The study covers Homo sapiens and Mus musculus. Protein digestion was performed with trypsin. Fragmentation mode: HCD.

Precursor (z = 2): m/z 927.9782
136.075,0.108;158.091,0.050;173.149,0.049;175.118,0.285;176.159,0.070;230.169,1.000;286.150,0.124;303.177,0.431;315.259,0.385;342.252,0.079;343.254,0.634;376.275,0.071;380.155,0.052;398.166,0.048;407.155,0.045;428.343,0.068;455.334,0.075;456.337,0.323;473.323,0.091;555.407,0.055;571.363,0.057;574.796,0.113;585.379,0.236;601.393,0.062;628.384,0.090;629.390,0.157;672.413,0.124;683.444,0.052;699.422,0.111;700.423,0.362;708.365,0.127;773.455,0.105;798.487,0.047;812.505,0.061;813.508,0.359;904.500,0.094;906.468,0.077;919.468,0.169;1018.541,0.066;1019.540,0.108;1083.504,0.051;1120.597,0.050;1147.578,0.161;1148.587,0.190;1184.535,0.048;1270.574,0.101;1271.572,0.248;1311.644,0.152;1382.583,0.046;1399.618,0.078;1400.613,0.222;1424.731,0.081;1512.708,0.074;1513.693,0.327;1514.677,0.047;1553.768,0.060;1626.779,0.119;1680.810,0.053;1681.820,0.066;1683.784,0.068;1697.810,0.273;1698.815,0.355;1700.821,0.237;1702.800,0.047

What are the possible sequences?
[+229.1629]-LLESTMNEYIEQR (near certain, 99%)

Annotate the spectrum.
175.118 is y1 | 303.177 is y2 | 708.365 is y5 | 1270.574 is y10 | 1399.618 is y11 | 1512.708 is y12 | 343.254 is b1 | 456.337 is b2 | 585.379 is b3 | 672.413 is b4 | 773.455 is b5 | 904.500 is b6 | 1018.541 is b7 | 1147.578 is b8 | 158.091 is y1-NH3 | 286.150 is y2-NH3 | 1382.583 is y11-NH3 | 315.259 is a1 | 428.343 is a2 | 919.468 is precursor-NH3(2+) | 407.155 is internal NEY | 136.075 is imm Y | 230.169 is cleaved tag | 1148.587 is b8 M+1

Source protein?
Glutamate receptor 2 (GRIA2, P42262, Homo sapiens), residues 724 to 736 (other genes whose proteins hold it: 8).